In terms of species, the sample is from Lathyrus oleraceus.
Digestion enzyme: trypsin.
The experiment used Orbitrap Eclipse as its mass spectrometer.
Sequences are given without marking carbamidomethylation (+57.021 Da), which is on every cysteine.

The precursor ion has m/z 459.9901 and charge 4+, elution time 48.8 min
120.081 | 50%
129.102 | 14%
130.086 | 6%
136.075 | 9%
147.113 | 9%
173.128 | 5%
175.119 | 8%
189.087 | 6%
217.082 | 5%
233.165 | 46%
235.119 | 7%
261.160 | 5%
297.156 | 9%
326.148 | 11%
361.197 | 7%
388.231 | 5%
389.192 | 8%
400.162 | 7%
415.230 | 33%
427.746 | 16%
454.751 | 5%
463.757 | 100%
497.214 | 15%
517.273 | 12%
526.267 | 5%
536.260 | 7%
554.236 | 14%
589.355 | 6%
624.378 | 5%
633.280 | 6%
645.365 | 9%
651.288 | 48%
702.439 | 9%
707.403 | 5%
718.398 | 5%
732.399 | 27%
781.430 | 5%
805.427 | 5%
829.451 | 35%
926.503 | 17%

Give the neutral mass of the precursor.
First m/z − 1.00728, then × 4: 1835.931 Da.

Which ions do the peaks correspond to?
120.081 = F immonium | 175.119 = y1 | 233.165 = a2 | 235.119 = int PH | 261.160 = b2 | 388.231 = y3 | 389.192 = int PGPH | 400.162 = int HFD | 415.230 = b4 | 454.751 = y8-H2O 2+ | 463.757 = y8 2+ | 497.214 = int PHFD | 517.273 = y4 | 526.267 = y14 3+ | 536.260 = int PGPHF | 645.365 = y5 | 651.288 = int PGPHFD | 732.399 = y6 | 829.451 = y7 | 926.503 = y8

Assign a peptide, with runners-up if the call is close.
FIPGPHFDPPSKENVR
Certainty: near certain, 99%
Could also be: none

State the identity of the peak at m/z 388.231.
Assignment for m/z 388.231: y3, i.e. the last 3 residues (NVR), charge 1+.

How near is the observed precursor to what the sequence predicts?
The calculated value is m/z 459.9902, and the resulting error is -0.3 ppm.

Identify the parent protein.
EF-hand domain-containing protein (KIW84_046221, A0A9D4XQE1, Pisum sativum), residues 57 to 72.

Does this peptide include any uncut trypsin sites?
Missed sites: 1, after K12.